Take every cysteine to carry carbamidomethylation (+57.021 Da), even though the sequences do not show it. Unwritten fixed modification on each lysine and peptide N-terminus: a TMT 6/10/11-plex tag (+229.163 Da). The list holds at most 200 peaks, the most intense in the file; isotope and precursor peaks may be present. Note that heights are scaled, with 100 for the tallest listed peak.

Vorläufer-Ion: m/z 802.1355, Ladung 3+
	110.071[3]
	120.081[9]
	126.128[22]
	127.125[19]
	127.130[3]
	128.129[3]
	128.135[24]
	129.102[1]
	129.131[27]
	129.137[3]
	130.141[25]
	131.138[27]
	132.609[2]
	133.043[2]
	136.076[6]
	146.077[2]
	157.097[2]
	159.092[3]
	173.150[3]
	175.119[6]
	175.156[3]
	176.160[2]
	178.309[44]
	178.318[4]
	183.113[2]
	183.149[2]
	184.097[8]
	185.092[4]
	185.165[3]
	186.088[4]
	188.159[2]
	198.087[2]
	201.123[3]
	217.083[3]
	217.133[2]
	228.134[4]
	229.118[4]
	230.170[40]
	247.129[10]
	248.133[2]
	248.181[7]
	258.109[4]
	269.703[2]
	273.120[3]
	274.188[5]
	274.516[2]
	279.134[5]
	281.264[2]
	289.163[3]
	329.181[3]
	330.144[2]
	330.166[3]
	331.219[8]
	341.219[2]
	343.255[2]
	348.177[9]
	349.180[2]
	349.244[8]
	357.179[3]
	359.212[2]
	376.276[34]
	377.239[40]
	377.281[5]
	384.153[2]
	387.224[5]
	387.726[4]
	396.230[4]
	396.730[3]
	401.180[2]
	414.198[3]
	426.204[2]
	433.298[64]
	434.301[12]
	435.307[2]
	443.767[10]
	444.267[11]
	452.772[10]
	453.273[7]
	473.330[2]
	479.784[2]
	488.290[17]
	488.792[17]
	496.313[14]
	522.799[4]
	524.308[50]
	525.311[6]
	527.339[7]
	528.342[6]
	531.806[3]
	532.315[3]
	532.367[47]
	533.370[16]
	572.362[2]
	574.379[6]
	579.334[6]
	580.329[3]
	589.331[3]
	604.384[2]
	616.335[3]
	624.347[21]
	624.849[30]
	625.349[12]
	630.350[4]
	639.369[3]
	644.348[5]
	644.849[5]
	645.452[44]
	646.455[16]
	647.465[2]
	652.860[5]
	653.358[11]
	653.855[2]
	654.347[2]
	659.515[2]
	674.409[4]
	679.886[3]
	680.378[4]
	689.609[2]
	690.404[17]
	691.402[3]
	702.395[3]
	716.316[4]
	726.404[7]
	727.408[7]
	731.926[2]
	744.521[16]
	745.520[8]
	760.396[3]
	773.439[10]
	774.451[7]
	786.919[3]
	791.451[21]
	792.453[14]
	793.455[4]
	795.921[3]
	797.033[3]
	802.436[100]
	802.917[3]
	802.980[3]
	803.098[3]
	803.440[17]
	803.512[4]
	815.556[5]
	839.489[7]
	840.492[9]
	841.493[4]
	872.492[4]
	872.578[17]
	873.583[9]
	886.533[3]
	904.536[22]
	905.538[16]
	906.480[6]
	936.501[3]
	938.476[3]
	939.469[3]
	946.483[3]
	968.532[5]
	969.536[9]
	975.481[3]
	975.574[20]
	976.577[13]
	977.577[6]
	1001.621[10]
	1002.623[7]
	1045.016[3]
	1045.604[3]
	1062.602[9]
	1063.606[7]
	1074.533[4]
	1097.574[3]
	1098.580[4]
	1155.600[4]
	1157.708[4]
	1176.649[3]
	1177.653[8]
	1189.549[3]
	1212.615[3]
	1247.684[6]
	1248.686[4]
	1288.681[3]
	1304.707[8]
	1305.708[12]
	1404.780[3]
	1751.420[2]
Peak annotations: 433.298 y2, 532.367 y3, 645.452 y4, 230.170 tag ion, 376.276 y1, 129.131 tag reporter, 131.138 tag reporter, 130.141 tag reporter, 128.135 tag reporter, 904.536 b6, 126.128 tag reporter, 791.451 b5, 975.574 b7, 127.125 tag reporter, 872.578 y7, 690.404 b4, 533.370 y3 isotope, 646.455 y4 isotope, 744.521 y5, 905.538 b6 isotope, 792.453 b5 isotope, 976.577 b7 isotope, 434.301 y2 isotope, 1305.708 b11 isotope, 773.439 b5-H2O, 1001.621 y8, 1062.602 b8, 873.583 y7 isotope, 1304.707 b11, 331.219 b1, 745.520 y5 isotope, 1063.606 b8 isotope, 1002.623 y8 isotope, 527.339 b3, 136.076 immonium Y, 977.577 b7 2nd isotope, 1247.684 b10, 377.281 y1 isotope, 815.556 y6, 1248.686 b10 isotope, 258.109 internal-EGA, 1157.708 y10, 793.455 b5 2nd isotope, 228.134 internal-AGV, 273.120 internal-ASN, 1176.649 b9, 129.137 tag reporter, 127.130 tag reporter, 886.533 b6-H2O, 357.179 internal-AGVE, 128.129 tag reporter, 691.402 b4 isotope, 435.307 y2 2nd isotope, 341.219 internal-GAVI, 330.144 internal-SNAG
Interpretation: TPVYTIASNAGVEGAVIVGK
Match confidence: almost certain, 99%
Runners-up: none
Chemical formula: C103[13C]8H184N24[15N]2O32
Monoisotopic mass: 2403.3779 Da
Explained intensity: 47%
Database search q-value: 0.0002
Measured neutral mass: 2403.385 Da

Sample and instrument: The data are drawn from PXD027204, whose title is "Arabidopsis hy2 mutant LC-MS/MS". The sample under study is from Arabidopsis thaliana. Experimental condition: strain: Col-4; material: seedlings; genotype: wild type; medium: half-strength Murashige and Skoog, 1% sucrose, agar; fraction: 5. The proteins underwent trypsin digestion. How were the spectra acquired? On Orbitrap Fusion Lumos, using HCD.